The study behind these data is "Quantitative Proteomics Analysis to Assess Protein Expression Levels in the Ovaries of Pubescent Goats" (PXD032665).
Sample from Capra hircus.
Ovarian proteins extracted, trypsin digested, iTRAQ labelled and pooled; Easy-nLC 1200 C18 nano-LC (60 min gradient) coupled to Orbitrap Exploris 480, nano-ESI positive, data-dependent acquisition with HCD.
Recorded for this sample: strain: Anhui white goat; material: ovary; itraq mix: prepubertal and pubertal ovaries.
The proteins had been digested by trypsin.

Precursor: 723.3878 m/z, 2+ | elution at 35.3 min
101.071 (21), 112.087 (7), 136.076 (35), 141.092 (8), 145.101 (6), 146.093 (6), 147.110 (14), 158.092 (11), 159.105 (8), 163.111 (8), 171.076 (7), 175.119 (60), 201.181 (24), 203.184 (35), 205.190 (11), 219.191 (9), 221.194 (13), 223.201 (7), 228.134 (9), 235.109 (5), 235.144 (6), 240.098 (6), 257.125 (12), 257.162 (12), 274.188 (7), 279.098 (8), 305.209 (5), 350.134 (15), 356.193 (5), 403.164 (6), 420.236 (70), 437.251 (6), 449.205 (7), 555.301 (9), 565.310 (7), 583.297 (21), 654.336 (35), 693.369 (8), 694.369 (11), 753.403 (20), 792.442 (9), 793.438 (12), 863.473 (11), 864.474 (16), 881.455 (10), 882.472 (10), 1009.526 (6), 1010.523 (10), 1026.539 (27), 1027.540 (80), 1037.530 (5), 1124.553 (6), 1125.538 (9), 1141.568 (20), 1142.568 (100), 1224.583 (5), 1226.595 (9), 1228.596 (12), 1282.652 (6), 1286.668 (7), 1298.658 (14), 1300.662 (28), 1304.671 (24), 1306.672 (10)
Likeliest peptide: [iTRAQ8plex]-DYAVQQYVR
Certainty: 0.99
Share of listed intensity explained: 39%
Bond coverage: 8 of 8
Precursor neutral mass: 1444.761 Da
Order not shown by the fragments: none
Peaks accounted for: 175.119 is y_1+ | 274.188 is y_2+ | 437.251 is y_3+ | 565.310 is y_4+ | 693.369 is y_5+ | 792.442 is y_6+ | 863.473 is y_7+ | 1026.539 is y_8+ | 420.236 is b_1+ | 583.297 is b_2+ | 654.336 is b_3+ | 753.403 is b_4+ | 881.455 is b_5+ | 1009.526 is b_6+ | 158.092 is y_1-NH3+ | 257.162 is y_2-NH3+ | 555.301 is a_2+ | 356.193 is VQQ internal | 101.071 is Imm-Q | 112.087 is Imm-R-NH3 | 136.076 is Imm-Y